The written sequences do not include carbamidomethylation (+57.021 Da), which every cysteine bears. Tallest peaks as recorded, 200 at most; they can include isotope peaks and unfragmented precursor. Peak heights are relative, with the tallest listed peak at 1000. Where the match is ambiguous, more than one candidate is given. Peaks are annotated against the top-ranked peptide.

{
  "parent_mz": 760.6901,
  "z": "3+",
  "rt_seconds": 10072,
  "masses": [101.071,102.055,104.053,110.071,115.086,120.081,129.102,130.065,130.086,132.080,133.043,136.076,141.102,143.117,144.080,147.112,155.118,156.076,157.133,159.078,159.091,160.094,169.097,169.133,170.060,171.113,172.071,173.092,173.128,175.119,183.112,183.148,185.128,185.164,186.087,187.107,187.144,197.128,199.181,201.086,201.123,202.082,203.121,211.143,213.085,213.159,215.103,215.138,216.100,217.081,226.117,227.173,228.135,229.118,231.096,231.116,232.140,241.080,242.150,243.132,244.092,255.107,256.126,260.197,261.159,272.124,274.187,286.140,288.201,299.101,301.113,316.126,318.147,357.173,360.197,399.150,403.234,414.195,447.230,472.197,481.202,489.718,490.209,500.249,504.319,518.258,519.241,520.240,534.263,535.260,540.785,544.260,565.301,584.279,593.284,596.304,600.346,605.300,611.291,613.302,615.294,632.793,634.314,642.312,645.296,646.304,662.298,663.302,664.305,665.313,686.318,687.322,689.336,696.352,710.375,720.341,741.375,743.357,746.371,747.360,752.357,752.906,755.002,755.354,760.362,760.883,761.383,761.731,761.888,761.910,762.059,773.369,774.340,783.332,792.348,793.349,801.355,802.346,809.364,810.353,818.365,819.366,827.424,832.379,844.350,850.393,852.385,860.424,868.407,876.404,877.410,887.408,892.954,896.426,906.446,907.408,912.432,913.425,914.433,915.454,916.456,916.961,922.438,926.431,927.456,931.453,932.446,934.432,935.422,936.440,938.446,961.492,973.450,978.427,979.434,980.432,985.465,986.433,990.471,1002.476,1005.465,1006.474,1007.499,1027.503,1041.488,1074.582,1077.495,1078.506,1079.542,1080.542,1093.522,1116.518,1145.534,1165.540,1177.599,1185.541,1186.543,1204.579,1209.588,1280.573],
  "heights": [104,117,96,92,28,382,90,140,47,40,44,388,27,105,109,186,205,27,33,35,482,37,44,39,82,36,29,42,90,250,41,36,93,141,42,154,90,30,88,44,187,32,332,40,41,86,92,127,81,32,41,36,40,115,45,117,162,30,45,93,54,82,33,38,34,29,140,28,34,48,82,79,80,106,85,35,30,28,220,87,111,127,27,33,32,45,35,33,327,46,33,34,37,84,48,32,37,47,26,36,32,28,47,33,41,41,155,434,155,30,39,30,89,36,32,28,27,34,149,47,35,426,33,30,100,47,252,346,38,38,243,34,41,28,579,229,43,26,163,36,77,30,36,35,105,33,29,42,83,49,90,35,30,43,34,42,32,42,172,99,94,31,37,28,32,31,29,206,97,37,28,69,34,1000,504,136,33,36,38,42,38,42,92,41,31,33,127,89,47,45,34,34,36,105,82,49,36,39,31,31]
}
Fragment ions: 175.119 [y1+] | 232.140 [y2+] | 360.197 [y3+] | 447.230 [y4+] | 534.263 [y5+] | 663.302 [y6+] | 792.348 [y7+] | 978.427 [y8+] | 489.718 [y8++] | 1077.495 [y9+] | 938.446 [y17++] | 231.116 [b2+] | 318.147 [b3+] | 518.258 [b5+] | 689.336 [b7+] | 818.365 [b8+] | 931.453 [b9+] | 1002.476 [b10+] | 1116.518 [b11+] | 645.296 [y6-H2O+] | 774.340 [y7-H2O+] | 481.202 [y8-NH3++] | 973.450 [y18-NH3++] | 500.249 [b5-H2O+] | 801.355 [b8-NH3+] | 914.433 [b9-NH3+] | 985.465 [b10-NH3+] | 1185.541 [b12-H2O+] | 203.121 [a2+] | 755.002 [precursor-NH3+++] | 143.117 [internal IG-CO] | 157.133 [internal LA-CO] | 169.097 [internal SV-H2O] | 171.113 [internal IG] | 172.071 [internal GN] | 173.128 [internal SI-CO] | 183.112 [internal SI-H2O] | 185.128 [internal LA] | 186.087 [internal AN] | 187.107 [internal SV] | 201.123 [internal SI] | 202.082 [internal NS] | 215.138 [internal EL-CO] | 217.081 [internal ES] | 243.132 [internal EL] | 244.092 [internal NE] | 301.113 [internal GNE] | 357.173 [internal NEL] | 414.195 [internal IGNE] | 101.071 [immonium Q] | 102.055 [immonium E] | 104.053 [immonium M] | 159.091 [immonium W] | 160.094 [immonium W isotope] | 664.305 [y6+ isotope] | 665.313 [y6+ 2nd isotope] | 793.349 [y7+ isotope] | 819.366 [b8+ isotope] | 979.434 [y8+ isotope] | 980.432 [y8+ 2nd isotope] | 1078.506 [y9+ isotope] | 1186.543 [b12-H2O+ isotope]
Assignment: VMSSIGNELANSVWEESSQGR, confident, 99%
Monoisotopic mass: 2279.0488 Da
Precursor mass error: -0.2 ppm
Backbone bonds with an ion: 18 of 20
Protein: Arf-GAP with GTPase, ANK repeat and PH domain-containing protein 1 (AGAP1, Q9UPQ3)
Position in protein: 676-696
Protein's organism: Homo sapiens
Observed mass: 2279.048 Da
Order not fixed by the main ion series: V1-M2, G6-N7

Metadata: Organism(s): Homo sapiens. Conditions of this sample: material: colorectal tissue, microdissected cells (FFPE); clinical group: adenoma. Cleaved with trypsin. The fragmentation method was HCD.